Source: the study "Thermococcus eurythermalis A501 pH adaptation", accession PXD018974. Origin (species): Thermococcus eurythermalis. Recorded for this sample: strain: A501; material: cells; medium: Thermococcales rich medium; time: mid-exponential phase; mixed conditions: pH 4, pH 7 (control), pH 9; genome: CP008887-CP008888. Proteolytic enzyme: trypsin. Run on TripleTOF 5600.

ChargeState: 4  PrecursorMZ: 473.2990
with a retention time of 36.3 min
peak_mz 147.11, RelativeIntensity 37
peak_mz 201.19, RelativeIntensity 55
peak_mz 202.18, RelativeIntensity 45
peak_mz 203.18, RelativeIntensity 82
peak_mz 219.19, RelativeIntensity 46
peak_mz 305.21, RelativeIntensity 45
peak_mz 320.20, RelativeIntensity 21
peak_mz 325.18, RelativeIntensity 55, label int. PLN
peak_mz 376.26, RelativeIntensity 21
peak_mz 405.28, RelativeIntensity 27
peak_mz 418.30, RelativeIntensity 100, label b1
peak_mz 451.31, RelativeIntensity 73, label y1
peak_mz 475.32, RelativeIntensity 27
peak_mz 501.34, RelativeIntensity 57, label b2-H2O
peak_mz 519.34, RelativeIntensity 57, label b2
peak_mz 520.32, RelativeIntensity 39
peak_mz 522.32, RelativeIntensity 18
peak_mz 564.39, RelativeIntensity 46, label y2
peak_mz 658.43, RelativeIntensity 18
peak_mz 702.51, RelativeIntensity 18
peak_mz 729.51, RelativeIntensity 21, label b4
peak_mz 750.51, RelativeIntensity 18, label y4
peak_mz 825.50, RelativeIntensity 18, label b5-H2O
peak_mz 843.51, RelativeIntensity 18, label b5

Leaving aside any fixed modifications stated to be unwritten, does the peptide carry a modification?
Yes (an iTRAQ 8-plex tag on the N-terminus and an iTRAQ 8-plex tag on K12).

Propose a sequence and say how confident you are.
1. [iTRAQ8plex]-ITPLNPTVSVLK[iTRAQ8plex] (0.99)

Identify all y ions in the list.
y1, y2 and y4.